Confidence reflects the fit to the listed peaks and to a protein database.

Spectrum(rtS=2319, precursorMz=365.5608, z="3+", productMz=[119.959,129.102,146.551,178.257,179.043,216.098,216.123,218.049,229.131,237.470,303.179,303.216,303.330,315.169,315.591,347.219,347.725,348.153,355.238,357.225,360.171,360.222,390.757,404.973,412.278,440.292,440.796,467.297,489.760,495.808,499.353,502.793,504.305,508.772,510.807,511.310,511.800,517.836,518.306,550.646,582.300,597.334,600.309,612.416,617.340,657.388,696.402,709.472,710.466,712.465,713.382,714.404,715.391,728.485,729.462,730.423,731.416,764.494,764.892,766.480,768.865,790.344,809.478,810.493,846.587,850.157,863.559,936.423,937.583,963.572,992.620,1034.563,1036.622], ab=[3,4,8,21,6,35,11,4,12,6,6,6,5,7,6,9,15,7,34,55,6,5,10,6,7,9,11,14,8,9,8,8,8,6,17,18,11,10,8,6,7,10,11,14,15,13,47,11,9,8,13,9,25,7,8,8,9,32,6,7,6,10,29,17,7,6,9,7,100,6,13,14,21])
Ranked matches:
1) SQVAPPVLKR (confidence 99%)
Elemental formula: C49H87N15O13 | Precursor mass error: -0.2 ppm | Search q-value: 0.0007 | Protein: ER membrane protein complex subunit 1 (EMC1, Q8N766) | Organism: Homo sapiens | Precursor neutral mass: 1093.661 Da | Order not shown by the fragments: S1-Q2
What each peak is:
mz,ion
303.216,y2
612.416,y5
709.472,y6
355.238,y6^2+
390.757,y7^2+
440.292,y8^2+
499.353,z4
764.494,z7
863.559,z8
216.098,b2
315.169,b3
597.334,c6
696.402,c7
809.478,c8
937.583,c9
495.808,y9-NH3^2+
992.620,z9+H

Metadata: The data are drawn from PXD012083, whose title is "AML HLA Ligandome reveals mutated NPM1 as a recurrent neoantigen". Sample source (organism): Homo sapiens. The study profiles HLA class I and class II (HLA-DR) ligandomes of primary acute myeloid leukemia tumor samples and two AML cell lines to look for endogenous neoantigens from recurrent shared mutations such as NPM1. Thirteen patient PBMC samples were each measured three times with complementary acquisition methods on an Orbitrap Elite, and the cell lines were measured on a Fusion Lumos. Recorded for this sample: clinical group: acute myeloid leukemia; extract: HLA-bound peptides (immunoprecipitation). Sample preparation did not include digestion with a protease. The data were collected using EThcD fragmentation.